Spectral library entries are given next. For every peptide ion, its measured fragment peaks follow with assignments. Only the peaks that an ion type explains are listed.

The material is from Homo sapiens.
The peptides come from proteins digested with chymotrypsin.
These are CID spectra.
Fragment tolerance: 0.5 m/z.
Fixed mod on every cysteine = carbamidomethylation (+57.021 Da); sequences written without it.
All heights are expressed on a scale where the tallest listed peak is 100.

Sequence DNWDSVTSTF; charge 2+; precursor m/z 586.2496
267.13 9 y2
354.20 11 y3
437.24 14 y4-H2O
455.23 100 y4
456.20 13 y4 iso1
531.20 7 b4
554.27 9 y5
555.30 4 y5 iso1
577.26 37 precursor-H2O^2
618.24 9 b5
641.30 8 y6
699.27 25 b6-H2O
717.28 97 b6
718.30 21 b6 iso1
818.28 19 b7
819.30 6 b7 iso1
988.44 5 b9-H2O
1006.47 12 b9
Confidence: confident, 99%

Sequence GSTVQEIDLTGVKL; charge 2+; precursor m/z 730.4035
260.23 29 y2
517.37 22 y5
607.88 29 y11^2
715.37 31 b7
721.38 100 precursor-H2O^2
745.46 31 y7
858.48 28 y8
943.45 22 b9
987.59 37 y9
1044.52 21 b10
1115.62 46 y10
1182.59 31 b12-H2O
1200.59 92 b12
1201.61 21 b12 iso1
Confidence: confident, 99%